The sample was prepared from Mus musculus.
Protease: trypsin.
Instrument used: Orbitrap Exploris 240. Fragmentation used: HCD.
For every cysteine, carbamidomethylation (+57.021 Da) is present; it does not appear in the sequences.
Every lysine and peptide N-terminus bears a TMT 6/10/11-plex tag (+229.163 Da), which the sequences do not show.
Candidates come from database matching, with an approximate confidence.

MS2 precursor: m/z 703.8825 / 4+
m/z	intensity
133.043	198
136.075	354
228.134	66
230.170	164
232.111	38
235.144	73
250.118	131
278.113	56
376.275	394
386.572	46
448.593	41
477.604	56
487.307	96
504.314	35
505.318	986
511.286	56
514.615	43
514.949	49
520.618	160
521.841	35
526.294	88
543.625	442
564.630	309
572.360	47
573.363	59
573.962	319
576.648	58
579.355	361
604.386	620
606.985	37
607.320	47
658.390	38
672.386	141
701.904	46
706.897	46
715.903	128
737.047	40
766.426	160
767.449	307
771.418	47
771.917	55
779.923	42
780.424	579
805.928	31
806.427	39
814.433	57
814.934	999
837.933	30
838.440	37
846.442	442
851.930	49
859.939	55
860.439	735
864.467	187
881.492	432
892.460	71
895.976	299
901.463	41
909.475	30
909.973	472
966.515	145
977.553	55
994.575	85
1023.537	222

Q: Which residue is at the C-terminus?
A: Lysine, K.

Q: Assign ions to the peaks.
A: y1 at 376.275; y2 at 505.318; y3 at 604.386; y4 at 767.449; y5 at 881.492; y6 at 994.575; b5^2 at 521.841; b6^2 at 579.355; b6^3 at 386.572; b8^2 at 672.386; b8^3 at 448.593; b9^2 at 715.903; b9^3 at 477.604; b10^2 at 780.424; b10^3 at 520.618; b11^2 at 860.439; b11^3 at 573.962; b12^2 at 909.973; b12^3 at 606.985; b13^2 at 966.515; b14^2 at 1023.537; b15^3 at 737.047; y2-H2O at 487.307; y5-NH3 at 864.467; y6-NH3 at 977.553; b9-H2O^2 at 706.897; b10-H2O^2 at 771.418; b10-NH3^2 at 771.917; b11-NH3^2 at 851.930; b12-NH3^2 at 901.463; int. IN at 228.134; int. NY-CO at 250.118; int. NY at 278.113; Imm-C(cam) at 133.043; Imm-Y at 136.075; tag ion at 230.170; b12^3 isotope at 607.320

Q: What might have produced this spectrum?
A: KLRGEDGESECVINYVEK
P(correct): 99%
Alternative assignments: -

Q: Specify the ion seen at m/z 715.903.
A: The peak at m/z 715.903 comes from b9^2, that is, the first 9 residues (KLRGEDGES), charge 2+.

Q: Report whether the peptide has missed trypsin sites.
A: The missed-cleavage count is 2, with no cut after K1 and R3.

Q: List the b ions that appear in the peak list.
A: b5, b6, b8, b9, b10, b11, b12, b13, b14 and b15.

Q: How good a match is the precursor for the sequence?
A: The error is -1.3 ppm, given a calculated m/z of 703.8834.